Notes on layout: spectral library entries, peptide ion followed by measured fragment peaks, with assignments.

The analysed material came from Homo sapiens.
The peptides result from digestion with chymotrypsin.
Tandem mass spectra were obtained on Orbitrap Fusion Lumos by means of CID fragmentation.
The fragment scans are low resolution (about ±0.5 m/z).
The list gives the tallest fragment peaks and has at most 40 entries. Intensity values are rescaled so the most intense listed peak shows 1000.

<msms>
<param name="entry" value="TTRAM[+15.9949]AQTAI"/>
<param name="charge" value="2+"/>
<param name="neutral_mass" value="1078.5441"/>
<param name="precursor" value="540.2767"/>
<mz_array>203.56 304.74 411.32 419.45 420.39 421.69 430.55 431.33 432.59 434.07 434.86 439.53 440.35 442.96 443.76 448.60 452.37 453.42 457.06 457.90 461.42 466.30 475.17 499.45 503.41 508.57 509.60 513.77 522.24 523.20 531.21 531.94 577.39 648.42 776.45 777.43 877.50 878.46 948.52 949.49</mz_array>
<intensity_array>30 42 21 18 21 20 51 44 19 27 20 45 32 45 66 51 41 26 102 127 60 1000 912 18 18 32 26 36 105 140 62 34 44 38 138 62 106 56 54 30</intensity_array>
<annotation>"" "" "" "" "" "" "" "" "" "" "" "" "" "" "" "" "" "" "" "" "" "" "b9++" "" "y5" "" "" "" "" "" "" "" "b5" "b6" "b7" "b7 M+1" "y8 or b8" "" "b9" "b9 M+1"</annotation>
</msms>
How sure: high

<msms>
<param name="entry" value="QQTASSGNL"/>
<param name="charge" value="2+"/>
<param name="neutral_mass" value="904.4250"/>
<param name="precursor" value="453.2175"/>
<mz_array>229.27 287.22 288.22 298.31 306.26 336.02 364.96 369.73 373.29 378.74 379.47 387.75 388.46 390.28 396.93 407.29 412.40 422.05 424.34 426.60 427.46 429.30 430.29 431.03 434.35 435.48 436.36 443.27 444.19 444.92 460.27 477.29 516.27 603.39 619.37 756.35 757.36 774.40 775.36 776.33</mz_array>
<intensity_array>38 37 49 62 41 45 183 39 45 181 128 181 88 91 52 68 41 49 36 84 45 93 55 52 55 479 298 43 549 1000 36 53 110 55 87 45 65 185 260 92</intensity_array>
<annotation>"" "" "" "" "" "" "" "" "y4-NH3" "" "" "" "" "y4" "" "" "" "" "" "" "" "b4" "" "" "" "" "" "" "precursor-H2O++" "" "y5-NH3" "y5" "b5" "b6" "" "b8-H2O" "b8-NH3" "b8" "" ""</annotation>
</msms>
How sure: high

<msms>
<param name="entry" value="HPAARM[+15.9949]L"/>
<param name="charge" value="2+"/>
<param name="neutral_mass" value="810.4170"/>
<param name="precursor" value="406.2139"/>
<mz_array>165.22 182.27 235.30 268.53 269.23 276.31 305.96 312.41 335.82 338.00 339.98 341.10 349.98 365.57 369.28 370.37 371.33 374.53 383.11 384.04 385.16 387.35 388.33 389.22 390.31 391.82 392.89 393.95 395.51 397.17 397.93 508.24 516.86 517.61 577.35 578.32 674.41 675.37 678.40 679.40</mz_array>
<intensity_array>35 76 107 45 38 37 84 45 59 385 44 59 41 300 70 42 37 286 33 71 41 294 252 151 133 40 60 40 49 1000 490 42 203 289 118 41 139 55 37 32</intensity_array>
<annotation>"" "" "b2" "" "" "" "b3" "" "" "y6++" "" "" "" "" "" "" "" "" "" "" "" "" "" "" "" "" "" "" "" "precursor-H2O++" "" "" "" "" "y5" "y5 M+1" "y6" "y6 M+1" "" ""</annotation>
</msms>
How sure: fairly high